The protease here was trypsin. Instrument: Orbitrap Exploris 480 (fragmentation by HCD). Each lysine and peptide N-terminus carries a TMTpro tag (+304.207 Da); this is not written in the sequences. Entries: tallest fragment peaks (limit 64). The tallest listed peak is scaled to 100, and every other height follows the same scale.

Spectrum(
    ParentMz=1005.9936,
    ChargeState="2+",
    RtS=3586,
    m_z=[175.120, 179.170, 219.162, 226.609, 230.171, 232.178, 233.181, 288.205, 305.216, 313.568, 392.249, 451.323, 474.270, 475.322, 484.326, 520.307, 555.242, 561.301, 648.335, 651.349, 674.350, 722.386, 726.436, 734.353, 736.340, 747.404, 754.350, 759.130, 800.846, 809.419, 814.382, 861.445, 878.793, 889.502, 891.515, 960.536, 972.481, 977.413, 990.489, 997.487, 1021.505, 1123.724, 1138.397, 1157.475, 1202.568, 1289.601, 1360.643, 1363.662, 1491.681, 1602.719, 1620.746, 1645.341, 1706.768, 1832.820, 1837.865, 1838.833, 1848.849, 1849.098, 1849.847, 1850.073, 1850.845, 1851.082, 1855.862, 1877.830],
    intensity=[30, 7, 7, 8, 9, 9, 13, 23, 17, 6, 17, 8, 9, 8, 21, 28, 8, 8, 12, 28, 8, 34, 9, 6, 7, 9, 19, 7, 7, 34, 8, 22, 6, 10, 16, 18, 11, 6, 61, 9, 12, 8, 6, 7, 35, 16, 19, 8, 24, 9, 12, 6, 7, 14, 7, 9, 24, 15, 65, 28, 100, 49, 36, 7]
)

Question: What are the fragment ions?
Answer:
* 175.12 = y1
* 288.21 = y2
* 474.27 = y4
* 561.30 = y5
* 648.34 = y6
* 747.40 = y7
* 861.45 = y8
* 990.49 = y9
* 1202.57 = y11
* 1289.60 = y12
* 1360.64 = y13
* 1491.68 = y14
* 392.25 = b1
* 520.31 = b2
* 651.35 = b3
* 722.39 = b4
* 809.42 = b5
* 1021.51 = b7
* 1363.66 = b10
* 972.48 = y9-H2O
* 1602.72 = y15-NH3
* 1706.77 = b14-NH3
* 997.49 = precursor-NH3(2+)
* 555.24 = internal-PDENV
* 305.22 = intact tag

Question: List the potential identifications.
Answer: SQMASPDENVSSGELR
Match probability: 0.99